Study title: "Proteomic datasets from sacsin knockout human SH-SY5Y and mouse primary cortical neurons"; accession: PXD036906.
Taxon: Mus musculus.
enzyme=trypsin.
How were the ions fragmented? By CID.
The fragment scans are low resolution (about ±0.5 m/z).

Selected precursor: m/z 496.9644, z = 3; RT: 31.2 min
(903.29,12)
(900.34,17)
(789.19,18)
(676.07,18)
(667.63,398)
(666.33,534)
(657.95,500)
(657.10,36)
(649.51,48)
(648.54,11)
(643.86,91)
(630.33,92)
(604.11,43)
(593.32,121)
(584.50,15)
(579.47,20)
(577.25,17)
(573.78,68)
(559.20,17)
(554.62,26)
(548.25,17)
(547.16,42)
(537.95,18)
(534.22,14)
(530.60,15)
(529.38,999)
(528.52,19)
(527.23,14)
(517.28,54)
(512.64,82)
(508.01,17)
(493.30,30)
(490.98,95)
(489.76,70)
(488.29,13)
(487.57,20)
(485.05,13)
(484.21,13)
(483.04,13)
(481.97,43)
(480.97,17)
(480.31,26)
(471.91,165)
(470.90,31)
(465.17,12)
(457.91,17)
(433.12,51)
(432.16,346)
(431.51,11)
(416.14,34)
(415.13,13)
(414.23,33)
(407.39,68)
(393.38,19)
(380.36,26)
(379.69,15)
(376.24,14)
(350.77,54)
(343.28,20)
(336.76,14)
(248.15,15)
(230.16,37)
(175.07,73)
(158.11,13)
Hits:
* [+229.1629]-LK[+229.1629]IEDQER	0.99
Mods: a TMT 6/10/11-plex tag on the N-terminus and a TMT 6/10/11-plex tag on K2
Precursor error: +0.0 ppm
Bond coverage: 7 of 7
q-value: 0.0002
Neutral mass: 1487.871 Da
Ions assigned: 175.07 (y1), 343.28 (b1), 350.77 (b2++), 407.39 (b3++), 414.23 (y3-H2O), 432.16 (y3), 433.12 (y3 isotope), 471.91 (b4++), 490.98 (precursor-H2O+++), 529.38 (b5++), 547.16 (y4), 548.25 (y4 isotope), 573.78 (y7++), 593.32 (b6++), 657.95 (b7++)